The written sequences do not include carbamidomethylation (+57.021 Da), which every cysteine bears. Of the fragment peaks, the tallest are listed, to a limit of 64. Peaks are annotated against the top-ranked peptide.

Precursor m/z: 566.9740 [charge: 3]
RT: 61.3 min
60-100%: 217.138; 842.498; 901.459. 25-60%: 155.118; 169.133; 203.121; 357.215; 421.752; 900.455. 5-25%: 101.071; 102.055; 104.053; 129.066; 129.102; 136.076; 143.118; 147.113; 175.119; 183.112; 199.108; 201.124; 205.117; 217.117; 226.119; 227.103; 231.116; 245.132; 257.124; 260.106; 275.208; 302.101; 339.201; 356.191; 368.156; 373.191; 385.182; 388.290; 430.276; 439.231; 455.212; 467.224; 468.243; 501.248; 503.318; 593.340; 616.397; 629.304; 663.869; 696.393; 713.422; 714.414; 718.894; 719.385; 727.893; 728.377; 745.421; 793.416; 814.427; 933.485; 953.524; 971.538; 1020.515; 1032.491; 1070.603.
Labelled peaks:
147.113,y1 +K
275.208,y2 +K
388.290,y3 +L
503.318,y4 +D
616.397,y5 +I
842.498,y7 +PE
421.752,y7^2
971.538,y8 +E
1070.603,y9 +V
663.869,y12^2 +GAQ
727.893,y13^2 +Q
793.416,y14^2 +M
245.132,b2 +IM
373.191,b3 +Q
501.248,b5 +GA
629.304,b6 +Q
728.377,b7 +V
129.102,y1-H2O
953.524,y8-H2O
718.894,y13-H2O^2
719.385,y13-NH3^2
217.138,a2
257.124,internal QGA
356.191,internal GAQV
357.215,internal DLK
385.182,internal QGAQ
455.212,internal VEPE
696.393,internal PEIDLK
101.071,imm(Q)
102.055,imm(E)
104.053,imm(M)
Interpretation: IMQGAQVEPEIDLKK, probability 99%
Calculated mass: 1697.9022 Da
Precursor mass error: -1.2 ppm
Intensity explained: 51%
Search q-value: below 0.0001
Protein: Negative regulator of flagellin synthesis (BSQ49_10855, A0A3Q8CKW5)
Protein positions: 55-69
Protein's organism: Liquorilactobacillus hordei

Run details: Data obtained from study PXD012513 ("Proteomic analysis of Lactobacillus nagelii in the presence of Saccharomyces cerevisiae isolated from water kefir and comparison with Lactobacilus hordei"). Sample details: organism: Liquorilactobacillus hordei; strain: TMW 1.1822; material: whole culture cells; treatment: none (single culture); time: 10 hour; medium: water kefir medium. The enzyme used for digestion was trypsin. Instrument: Q Exactive HF (fragmentation by HCD).